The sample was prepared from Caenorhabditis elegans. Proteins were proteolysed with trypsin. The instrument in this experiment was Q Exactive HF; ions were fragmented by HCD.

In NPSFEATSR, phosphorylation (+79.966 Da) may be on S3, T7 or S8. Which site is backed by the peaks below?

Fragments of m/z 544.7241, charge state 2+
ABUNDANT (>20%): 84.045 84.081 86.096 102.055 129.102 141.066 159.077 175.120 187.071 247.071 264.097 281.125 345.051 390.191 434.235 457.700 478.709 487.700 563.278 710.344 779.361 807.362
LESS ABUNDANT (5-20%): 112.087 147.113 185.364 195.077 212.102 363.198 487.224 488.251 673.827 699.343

Site assignment: S3 (NPS[+79.9663]FEATSR). The ion evidence from y4 at 434.235, y5 at 563.278 and y6 at 710.344 matches a modified S3 and not a modification on T7. S3 accounts for y4 at 434.235, y5 at 563.278 and y6 at 710.344, which S8 cannot do.

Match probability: 99%
Assigned peaks: immonium E-H2O 84.045 | immonium E 102.055 | immonium R-NH3 112.087 | y1 175.120 | b2-NH3 195.077 | b2 212.102 | b3-H3PO4 281.125 | y3 363.198 | y7-H3PO4(2+) 390.191 | y4 434.235 | y8(2+) 487.700 | y5 563.278 | y6 710.344 | y7-H3PO4 779.361